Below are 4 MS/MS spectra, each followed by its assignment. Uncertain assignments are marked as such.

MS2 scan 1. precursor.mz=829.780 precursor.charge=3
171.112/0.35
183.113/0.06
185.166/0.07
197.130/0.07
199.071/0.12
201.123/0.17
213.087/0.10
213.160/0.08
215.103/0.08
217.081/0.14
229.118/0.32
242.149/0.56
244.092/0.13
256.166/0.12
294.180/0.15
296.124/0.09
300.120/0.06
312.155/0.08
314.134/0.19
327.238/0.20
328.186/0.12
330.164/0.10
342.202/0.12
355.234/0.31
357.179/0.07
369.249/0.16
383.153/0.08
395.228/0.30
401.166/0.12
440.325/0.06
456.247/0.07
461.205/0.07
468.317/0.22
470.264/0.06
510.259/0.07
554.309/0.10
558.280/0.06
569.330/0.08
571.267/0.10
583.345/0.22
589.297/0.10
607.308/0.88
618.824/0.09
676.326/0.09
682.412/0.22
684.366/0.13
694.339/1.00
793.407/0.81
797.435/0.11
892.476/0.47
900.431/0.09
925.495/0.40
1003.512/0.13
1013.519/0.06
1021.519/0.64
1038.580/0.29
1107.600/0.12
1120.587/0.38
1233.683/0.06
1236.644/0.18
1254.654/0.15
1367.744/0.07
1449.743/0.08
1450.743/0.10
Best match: VAALLDVDQISEIVEVVSPDTFK 50%; or VAALLDVDQLSEIVEVVSPDTFK 50%
Matched peaks for the leading candidate: 171.112 b2 | 183.113 internal-IS-H2O | 185.166 internal-IV-CO | 199.071 internal-SE-H2O | 201.123 internal-IS | 213.087 internal-PD | 213.160 internal-IV | 215.103 internal-DV | 217.081 internal-SE | 229.118 internal-LD | 242.149 b3 | 244.092 internal-DQ | 256.166 internal-AAL | 294.180 y2 | 296.124 internal-PDT-H2O | 300.120 internal-SPD | 312.155 internal-ISE-H2O | 314.134 internal-PDT | 327.238 a4 | 328.186 internal-LDV | 330.164 internal-ISE | 342.202 internal-LLD | 355.234 b4 | 357.179 internal-DQI | 369.249 internal-AALL | 395.228 y3 | 401.166 internal-SPDT | 440.325 a5 | 456.247 internal-VDQI | 461.205 internal-PDTF | 468.317 b5 | 510.259 y4 | 583.345 b6 | 589.297 y5-H2O | 607.308 y5 | 676.326 y6-H2O | 682.412 b7 | 694.339 y6 | 793.407 y7 | 797.435 b8 | 892.476 y8 | 925.495 b9 | 1003.512 y9-H2O | 1021.519 y9 | 1038.580 b10 | 1107.600 b11-H2O | 1120.587 y10 | 1236.644 b12-H2O | 1254.654 b12 | 1367.744 b13 | 1449.743 y13 | 1450.743 y13+i

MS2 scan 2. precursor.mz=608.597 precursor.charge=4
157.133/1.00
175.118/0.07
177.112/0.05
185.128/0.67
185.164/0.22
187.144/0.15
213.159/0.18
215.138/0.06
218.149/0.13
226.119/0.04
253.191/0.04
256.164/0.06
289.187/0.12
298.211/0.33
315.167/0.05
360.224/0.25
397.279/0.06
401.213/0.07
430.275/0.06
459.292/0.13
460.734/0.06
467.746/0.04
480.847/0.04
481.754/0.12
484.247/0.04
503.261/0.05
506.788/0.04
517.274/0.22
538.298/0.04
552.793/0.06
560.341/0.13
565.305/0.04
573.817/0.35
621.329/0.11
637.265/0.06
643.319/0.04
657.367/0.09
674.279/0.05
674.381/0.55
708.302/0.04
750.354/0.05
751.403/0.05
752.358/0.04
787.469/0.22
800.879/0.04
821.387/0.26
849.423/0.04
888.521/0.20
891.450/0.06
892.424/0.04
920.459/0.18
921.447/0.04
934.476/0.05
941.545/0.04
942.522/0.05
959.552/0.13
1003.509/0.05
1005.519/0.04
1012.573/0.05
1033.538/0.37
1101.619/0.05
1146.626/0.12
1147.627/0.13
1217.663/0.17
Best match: AILVIAEHNNAALAAATLNTVAAAK 99%
Formula: C107H183N31O33 | Calculated mass: 2430.3595 Da | Intensity explained: 68%
Matched peaks: 157.133 a2 | 185.128 b2 | 185.164 internal-LV-CO | 187.144 internal-TL-CO | 213.159 internal-LV | 215.138 internal-TL | 218.149 y2 | 256.164 internal-AAL | 289.187 y3 | 298.211 b3 | 315.167 internal-NTV | 360.224 y4 | 397.279 b4 | 459.292 y5 | 506.788 y11-H2O²⁺ | 538.298 b10²⁺ | 560.341 y6 | 565.305 b11-NH3²⁺ | 573.817 b11²⁺ | 674.381 y7 | 787.469 y8 | 888.521 y9 | 941.545 y10-H2O | 942.522 y10-NH3 | 959.552 y10 | 1012.573 y11-H2O | 1101.619 y12 | 1146.626 b11 | 1147.627 b11+i | 1217.663 b12

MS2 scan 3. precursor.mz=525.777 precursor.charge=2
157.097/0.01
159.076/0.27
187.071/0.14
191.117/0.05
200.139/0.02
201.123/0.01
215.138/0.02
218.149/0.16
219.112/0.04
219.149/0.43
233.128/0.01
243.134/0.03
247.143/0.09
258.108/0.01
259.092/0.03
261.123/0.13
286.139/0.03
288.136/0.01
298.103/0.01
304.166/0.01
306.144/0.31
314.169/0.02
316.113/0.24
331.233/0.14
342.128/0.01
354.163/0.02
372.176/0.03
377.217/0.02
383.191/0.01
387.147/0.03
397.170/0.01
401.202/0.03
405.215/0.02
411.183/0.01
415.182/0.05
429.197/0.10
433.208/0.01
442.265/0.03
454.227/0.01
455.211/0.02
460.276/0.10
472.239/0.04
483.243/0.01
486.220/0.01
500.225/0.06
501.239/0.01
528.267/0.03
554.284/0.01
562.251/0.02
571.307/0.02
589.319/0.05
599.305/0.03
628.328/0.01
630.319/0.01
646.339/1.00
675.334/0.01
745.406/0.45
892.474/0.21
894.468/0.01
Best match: SAFVGEELAK 99%
Formula: C47H75N11O16 | Calculated mass: 1049.5393 Da | Intensity explained: 88%
Matched peaks: 157.097 internal-VG | 159.076 b2 | 187.071 internal-GE | 191.117 internal-AF-CO | 200.139 y2-H2O | 201.123 y2-NH3 | 215.138 internal-EL-CO | 218.149 y2 | 219.112 internal-AF | 219.149 internal-FV-CO | 243.134 internal-EL | 247.143 internal-FV | 259.092 internal-EE | 286.139 internal-VGE | 288.136 b3-H2O | 298.103 internal-GEE-H2O | 304.166 internal-FVG | 306.144 b3 | 314.169 internal-ELA | 316.113 internal-GEE | 331.233 y3 | 354.163 internal-EEL-H2O | 372.176 internal-EEL | 377.217 a4 | 405.215 b4 | 415.182 internal-VGEE | 429.197 internal-GEEL | 433.208 internal-FVGE | 442.265 y4-H2O | 460.276 y4 | 571.307 y5-H2O | 589.319 y5 | 628.328 y6-H2O | 646.339 y6 | 745.406 y7 | 892.474 y8

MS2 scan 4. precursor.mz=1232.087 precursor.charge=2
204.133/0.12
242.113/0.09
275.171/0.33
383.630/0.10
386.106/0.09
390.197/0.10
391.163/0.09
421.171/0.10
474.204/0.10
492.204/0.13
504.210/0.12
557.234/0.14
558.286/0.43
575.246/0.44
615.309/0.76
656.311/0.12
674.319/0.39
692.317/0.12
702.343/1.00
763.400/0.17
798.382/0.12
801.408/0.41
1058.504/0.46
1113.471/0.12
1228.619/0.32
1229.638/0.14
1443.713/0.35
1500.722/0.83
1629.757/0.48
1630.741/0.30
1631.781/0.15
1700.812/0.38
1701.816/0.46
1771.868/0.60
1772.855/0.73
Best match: TTGFDAVAAEGGSAAVEQVSGPADAGK 99%
Formula: C103H163N29O41 | Calculated mass: 2462.1561 Da | Intensity explained: 78%
Matched peaks: 204.133 y2 | 242.113 b3-H2O | 275.171 y3 | 390.197 y4 | 391.163 internal-GFDA | 421.171 internal-TGFD | 504.210 b5-H2O | 558.286 y6 | 575.246 b6-H2O | 615.309 y7 | 674.319 b7-H2O | 692.317 b7 | 702.343 y8 | 801.408 y9 | 1058.504 y11 | 1228.619 y13 | 1443.713 y16 | 1500.722 y17 | 1629.757 y18 | 1700.812 y19 | 1701.816 y19+i | 1771.868 y20

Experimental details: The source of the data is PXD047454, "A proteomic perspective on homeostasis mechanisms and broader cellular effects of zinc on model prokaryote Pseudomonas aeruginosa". The sample derives from Pseudomonas aeruginosa PAO1. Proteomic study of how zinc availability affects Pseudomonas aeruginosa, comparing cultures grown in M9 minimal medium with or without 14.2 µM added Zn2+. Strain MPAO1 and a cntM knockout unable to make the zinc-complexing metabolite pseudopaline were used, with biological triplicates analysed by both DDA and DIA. Recorded for this sample: material: cells; medium: M9 minimal medium; time: 16 h (mid-log phase). The digestion used trypsin. Run on Q Exactive.